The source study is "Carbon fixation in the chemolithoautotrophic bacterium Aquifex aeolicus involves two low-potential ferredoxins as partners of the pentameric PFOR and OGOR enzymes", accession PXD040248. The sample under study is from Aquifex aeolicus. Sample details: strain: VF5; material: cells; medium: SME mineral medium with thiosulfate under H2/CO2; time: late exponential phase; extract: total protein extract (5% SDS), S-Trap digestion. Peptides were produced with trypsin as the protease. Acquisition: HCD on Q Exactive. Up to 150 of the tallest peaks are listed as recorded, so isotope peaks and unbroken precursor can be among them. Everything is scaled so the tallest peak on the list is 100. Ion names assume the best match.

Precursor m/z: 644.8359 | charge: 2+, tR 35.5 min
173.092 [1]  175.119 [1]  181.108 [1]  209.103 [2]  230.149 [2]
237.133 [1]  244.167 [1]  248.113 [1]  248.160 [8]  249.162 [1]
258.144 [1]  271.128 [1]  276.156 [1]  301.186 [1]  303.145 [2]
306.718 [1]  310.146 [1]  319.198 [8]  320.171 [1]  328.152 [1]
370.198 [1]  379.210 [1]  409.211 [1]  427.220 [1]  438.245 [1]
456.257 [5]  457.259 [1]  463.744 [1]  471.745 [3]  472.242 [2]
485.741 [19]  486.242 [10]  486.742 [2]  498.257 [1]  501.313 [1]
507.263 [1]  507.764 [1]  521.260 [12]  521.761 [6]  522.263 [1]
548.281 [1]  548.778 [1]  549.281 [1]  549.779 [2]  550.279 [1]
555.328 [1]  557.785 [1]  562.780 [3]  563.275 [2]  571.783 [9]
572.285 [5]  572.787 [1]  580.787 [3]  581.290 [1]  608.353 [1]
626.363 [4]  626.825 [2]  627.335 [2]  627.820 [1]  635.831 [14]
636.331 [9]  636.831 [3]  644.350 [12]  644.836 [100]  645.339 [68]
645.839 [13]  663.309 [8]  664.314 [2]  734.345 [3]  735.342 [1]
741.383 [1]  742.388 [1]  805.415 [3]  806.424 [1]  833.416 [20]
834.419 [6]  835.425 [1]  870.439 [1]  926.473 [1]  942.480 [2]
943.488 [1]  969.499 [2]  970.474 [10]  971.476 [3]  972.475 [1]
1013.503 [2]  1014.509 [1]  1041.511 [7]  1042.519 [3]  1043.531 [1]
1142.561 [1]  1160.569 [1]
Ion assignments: 248.160: y2 | 319.198: y3 | 456.257: y4 | 555.328: y5 | 626.363: y6 | 741.383: y7 | 870.439: y8 | 969.499: y9 | 320.171: b2 | 548.281: b4 | 663.309: b5 | 734.345: b6 | 833.416: b7 | 970.474: b8 | 485.741: b8²⁺ | 1041.511: b9 | 521.260: b9²⁺ | 1142.561: b10 | 571.783: b10²⁺ | 230.149: y2-H2O | 301.186: y3-H2O | 438.245: y4-H2O | 608.353: y6-H2O | 303.145: b2-NH3 | 562.780: b10-H2O²⁺ | 563.275: b10-NH3²⁺ | 805.415: a7 | 942.480: a8 | 635.831: precursor-H2O²⁺ | 644.836: precursor²⁺ | 173.092: AT internal | 181.108: HA-CO internal | 209.103: HA internal | 237.133: VH internal | 379.210: AVHA internal | 249.162: y2 isotope | 457.259: y4 isotope | 486.242: b8²⁺ isotope | 486.742: b8²⁺ 2nd isotope | 521.761: b9²⁺ isotope | 522.263: b9²⁺ 2nd isotope | 549.281: b4 isotope | 572.285: b10²⁺ isotope | 572.787: b10²⁺ 2nd isotope | 636.331: precursor-H2O²⁺ isotope | 636.831: precursor-H2O²⁺ 2nd isotope | 645.339: precursor²⁺ isotope | 645.839: precursor²⁺ 2nd isotope | 664.314: b5 isotope | 735.342: b6 isotope | 742.388: y7 isotope | 806.424: a7 isotope | 834.419: b7 isotope | 835.425: b7 2nd isotope | 943.488: a8 isotope | 971.476: b8 isotope | 972.475: b8 2nd isotope | 1042.519: b9 isotope | 1043.531: b9 2nd isotope
Best hit: YRVEDAVHATK
Assignment confidence: very high, 99%
Modified residues: none
Share of listed intensity explained: 89%
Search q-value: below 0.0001
Protein: Chaperonin GroEL (groEL, O67943)
Observed mass: 1287.657 Da